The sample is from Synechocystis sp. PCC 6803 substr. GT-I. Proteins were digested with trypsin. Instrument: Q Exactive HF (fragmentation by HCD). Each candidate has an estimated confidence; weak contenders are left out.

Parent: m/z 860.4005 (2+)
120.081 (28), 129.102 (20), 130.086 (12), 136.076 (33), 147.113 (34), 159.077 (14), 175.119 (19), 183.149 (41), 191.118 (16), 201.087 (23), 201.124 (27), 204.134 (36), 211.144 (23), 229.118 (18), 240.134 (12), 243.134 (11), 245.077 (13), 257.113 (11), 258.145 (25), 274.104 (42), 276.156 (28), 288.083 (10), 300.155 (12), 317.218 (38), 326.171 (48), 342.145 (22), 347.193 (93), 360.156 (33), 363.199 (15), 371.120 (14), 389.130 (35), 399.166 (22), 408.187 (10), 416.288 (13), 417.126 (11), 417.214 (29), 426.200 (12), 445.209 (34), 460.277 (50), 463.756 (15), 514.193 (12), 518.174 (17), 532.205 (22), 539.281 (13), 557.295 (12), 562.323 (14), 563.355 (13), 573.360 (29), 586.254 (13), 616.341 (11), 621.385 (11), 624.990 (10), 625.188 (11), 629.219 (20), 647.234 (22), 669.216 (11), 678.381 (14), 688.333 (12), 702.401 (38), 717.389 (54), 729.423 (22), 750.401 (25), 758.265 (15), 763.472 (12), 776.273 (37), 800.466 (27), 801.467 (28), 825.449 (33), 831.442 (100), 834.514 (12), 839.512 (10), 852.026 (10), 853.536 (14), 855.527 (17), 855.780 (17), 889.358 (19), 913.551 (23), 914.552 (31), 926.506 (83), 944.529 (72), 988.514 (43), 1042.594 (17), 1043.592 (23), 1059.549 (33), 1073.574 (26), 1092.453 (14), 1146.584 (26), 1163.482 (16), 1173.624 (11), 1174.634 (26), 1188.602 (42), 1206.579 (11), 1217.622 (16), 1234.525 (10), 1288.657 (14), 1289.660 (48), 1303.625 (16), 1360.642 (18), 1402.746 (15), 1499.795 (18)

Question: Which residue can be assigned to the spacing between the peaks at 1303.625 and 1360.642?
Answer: The spacing comes out at 57.017. That corresponds to glycine (G), residue mass 57.021.

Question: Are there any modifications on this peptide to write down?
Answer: Yes, as follows: cyclisation to pyroglutamate on the N-terminus.

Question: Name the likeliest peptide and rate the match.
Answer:
1) (pyro)-QFTGDDELEELLAEK (very high, 99%)

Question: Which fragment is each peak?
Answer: y1 = 147.113, y2 = 276.156, y3 = 347.193, y4 = 460.277, y5 = 573.360, y6 = 702.401, y7 = 831.442, y8 = 944.529, y9 = 1073.574, y10 = 1188.602, y11 = 1303.625, y12 = 1360.642, b3 = 360.156, b5 = 532.205, b6 = 647.234, b7 = 776.273, b8 = 889.358, y1-H2O = 129.102, y1-NH3 = 130.086, y2-H2O = 258.145, b3-H2O = 342.145, b4-H2O = 399.166, b5-H2O = 514.193, b6-H2O = 629.219, b7-H2O = 758.265, int. TGD = 274.104, int. GDD = 288.083, int. TGDD = 389.130, int. GDDE = 417.126, imm(F) = 120.081

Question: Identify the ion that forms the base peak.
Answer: m/z: 831.442 | Ion: y7 | Description: the last 7 residues (EELLAEK), charge 1+

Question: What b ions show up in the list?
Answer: b3, b5, b6, b7 and b8.

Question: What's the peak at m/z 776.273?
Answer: Peak m/z 776.273 -> b7: the first 7 residues (QFTGDDE), charge 1+.

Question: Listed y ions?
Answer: y1, y2, y3, y4, y5, y6, y7, y8, y9, y10, y11 and y12.